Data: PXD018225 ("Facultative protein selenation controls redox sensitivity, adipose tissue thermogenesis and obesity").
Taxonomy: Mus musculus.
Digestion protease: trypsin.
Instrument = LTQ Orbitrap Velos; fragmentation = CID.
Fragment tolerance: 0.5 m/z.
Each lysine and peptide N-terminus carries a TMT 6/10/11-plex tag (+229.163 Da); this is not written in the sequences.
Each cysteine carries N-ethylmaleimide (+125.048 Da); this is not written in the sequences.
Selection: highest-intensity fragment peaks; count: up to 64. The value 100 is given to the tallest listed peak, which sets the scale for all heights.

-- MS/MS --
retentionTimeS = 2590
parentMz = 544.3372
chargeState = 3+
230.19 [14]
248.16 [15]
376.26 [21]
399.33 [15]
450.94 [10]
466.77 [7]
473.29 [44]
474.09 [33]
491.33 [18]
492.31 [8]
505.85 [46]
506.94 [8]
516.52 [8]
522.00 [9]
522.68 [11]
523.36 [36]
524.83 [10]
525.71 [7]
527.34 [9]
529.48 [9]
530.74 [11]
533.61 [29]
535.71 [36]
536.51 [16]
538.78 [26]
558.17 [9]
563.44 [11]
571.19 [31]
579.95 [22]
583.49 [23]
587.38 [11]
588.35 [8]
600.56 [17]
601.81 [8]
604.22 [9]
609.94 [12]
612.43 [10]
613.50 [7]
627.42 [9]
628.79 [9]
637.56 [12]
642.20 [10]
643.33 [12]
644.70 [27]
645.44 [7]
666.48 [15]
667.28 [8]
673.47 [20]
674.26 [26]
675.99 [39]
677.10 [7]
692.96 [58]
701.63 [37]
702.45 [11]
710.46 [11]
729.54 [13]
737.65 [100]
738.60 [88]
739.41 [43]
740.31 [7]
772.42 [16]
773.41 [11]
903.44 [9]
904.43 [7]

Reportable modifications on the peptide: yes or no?
No, none to report.

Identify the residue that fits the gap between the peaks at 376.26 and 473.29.
The spacing of 97.03 matches proline (P), whose residue mass is 97.05.

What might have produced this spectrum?
1. NFPIAMVRPK: confident

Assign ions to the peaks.
y1+ +K = 376.26, y2+ +P = 473.29, y8++ = 571.19, y9++ +F = 644.70, b2+ +NF = 491.33, b3+ +P = 588.35, b5+ +IA = 772.42, b6+ +M = 903.44, b8++ +VR = 579.95, y3-NH3+ = 612.43, y4-H2O+ = 710.46, b2+ isotope = 492.31

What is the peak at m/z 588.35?
m/z 588.35 is assigned as b3+, that is, the first 3 residues (NFP), charge 1+.

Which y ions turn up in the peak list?
y1, y2, y8 and y9.